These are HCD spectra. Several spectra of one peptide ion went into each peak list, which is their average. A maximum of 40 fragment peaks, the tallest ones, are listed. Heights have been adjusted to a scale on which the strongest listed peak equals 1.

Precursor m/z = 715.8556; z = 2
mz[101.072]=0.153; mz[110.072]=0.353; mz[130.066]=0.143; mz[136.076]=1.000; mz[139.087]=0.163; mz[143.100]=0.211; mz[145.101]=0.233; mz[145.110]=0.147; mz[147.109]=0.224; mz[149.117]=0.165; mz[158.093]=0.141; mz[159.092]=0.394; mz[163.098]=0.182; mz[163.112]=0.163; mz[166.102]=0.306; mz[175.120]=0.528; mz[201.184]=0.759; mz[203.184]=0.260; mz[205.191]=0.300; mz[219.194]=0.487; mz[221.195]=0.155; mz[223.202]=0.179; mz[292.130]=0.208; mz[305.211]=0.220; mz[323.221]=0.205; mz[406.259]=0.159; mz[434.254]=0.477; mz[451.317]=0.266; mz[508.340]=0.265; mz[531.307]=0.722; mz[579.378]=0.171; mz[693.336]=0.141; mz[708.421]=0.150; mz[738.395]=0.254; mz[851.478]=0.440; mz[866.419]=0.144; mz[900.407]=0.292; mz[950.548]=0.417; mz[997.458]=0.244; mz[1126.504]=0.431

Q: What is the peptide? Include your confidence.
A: (+304.21)-EMGYDWLGR, 0.99

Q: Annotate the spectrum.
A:
136.08,imm Y
158.09,y1-NH3
159.09,imm W
175.12,y1
305.21,whole tag
406.26,a1
434.25,b1
531.31,y4
866.42,y7
900.41,b5
997.46,y8

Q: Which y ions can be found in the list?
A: y1, y4, y7 and y8.

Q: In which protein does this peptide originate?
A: Outer membrane protein A (ompA, P0A910), residues 73 to 81.